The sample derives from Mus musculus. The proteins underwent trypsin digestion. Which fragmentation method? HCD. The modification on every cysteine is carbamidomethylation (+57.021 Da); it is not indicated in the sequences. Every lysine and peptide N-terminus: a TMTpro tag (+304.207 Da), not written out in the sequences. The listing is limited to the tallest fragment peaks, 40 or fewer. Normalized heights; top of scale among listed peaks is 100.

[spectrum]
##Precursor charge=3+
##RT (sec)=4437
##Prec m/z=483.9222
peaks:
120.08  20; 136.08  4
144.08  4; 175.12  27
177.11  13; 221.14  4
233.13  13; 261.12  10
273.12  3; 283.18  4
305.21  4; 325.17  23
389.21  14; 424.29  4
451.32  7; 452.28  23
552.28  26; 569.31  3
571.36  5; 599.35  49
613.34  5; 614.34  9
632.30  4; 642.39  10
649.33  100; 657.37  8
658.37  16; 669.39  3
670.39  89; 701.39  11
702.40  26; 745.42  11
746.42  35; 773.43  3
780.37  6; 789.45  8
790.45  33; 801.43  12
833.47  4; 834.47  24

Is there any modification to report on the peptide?
Nope.

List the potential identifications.
  FFAMPYVDR 99%

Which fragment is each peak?
m/z 120.08: immonium F
m/z 136.08: immonium Y
m/z 175.12: y1
m/z 233.13: int. PY-CO
m/z 261.12: int. PY
m/z 273.12: y2-NH3
m/z 305.21: cleaved tag
m/z 325.17: y5++
m/z 389.21: y3
m/z 424.29: a1
m/z 452.28: b1
m/z 552.28: y4
m/z 571.36: a2
m/z 599.35: b2
m/z 632.30: y5-NH3
m/z 642.39: a3
m/z 649.33: y5
m/z 670.39: b3
m/z 773.43: a4
m/z 780.37: y6
m/z 801.43: b4

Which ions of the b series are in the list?
b1, b2, b3 and b4.

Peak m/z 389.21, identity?
At m/z 389.21 the ion is y3, which denotes the last 3 residues (VDR), charge 1+.

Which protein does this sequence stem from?
Large ribosomal subunit protein uL29m (Mrpl47, Q8K2Y7), residues 201 to 209.

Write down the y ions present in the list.
y1, y3, y4, y5 and y6.